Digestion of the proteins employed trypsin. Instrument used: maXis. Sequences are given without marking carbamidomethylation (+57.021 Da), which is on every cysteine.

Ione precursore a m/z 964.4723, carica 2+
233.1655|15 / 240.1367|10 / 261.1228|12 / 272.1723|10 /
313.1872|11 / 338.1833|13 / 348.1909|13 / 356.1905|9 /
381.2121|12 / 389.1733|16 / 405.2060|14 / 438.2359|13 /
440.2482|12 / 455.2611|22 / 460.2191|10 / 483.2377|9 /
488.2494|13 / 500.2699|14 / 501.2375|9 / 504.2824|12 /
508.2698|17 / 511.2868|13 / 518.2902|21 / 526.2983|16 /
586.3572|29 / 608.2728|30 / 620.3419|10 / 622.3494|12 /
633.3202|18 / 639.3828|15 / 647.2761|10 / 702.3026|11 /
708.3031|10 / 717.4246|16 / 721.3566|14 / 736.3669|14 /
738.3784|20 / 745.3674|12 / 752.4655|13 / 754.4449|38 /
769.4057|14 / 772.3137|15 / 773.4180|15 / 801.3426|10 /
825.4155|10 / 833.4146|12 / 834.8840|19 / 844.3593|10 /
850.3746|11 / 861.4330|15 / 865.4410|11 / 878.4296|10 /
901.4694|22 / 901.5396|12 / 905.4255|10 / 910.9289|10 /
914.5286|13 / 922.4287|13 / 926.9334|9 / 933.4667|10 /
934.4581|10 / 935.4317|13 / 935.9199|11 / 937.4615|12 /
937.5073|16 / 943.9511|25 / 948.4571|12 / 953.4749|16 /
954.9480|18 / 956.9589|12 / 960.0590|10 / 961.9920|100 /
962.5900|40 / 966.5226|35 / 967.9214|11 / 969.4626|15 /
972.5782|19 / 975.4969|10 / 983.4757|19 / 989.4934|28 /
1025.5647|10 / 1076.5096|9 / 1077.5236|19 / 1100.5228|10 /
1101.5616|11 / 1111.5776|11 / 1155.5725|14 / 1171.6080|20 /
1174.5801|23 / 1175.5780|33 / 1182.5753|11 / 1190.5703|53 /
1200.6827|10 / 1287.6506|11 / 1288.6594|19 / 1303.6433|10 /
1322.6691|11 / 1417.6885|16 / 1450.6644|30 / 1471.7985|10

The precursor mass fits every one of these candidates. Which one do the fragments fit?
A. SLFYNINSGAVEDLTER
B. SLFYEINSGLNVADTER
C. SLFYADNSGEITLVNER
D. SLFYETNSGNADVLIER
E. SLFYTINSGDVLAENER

The answer is A. b and y ions that find a matching peak: 11 for A, 5 for B, 2 for C, 3 for D and 3 for E.

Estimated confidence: 99%
Fragment ions: {"348.1909": "b3", "405.2060": "y3", "518.2902": "y4", "608.2728": "b5-NH3", "633.3202": "y5", "721.3566": "b6-NH3", "738.3784": "b6", "861.4330": "y7", "922.4287": "b8-NH3", "989.4934": "y9", "1076.5096": "y10", "1190.5703": "y11", "1303.6433": "y12", "1417.6885": "y13"}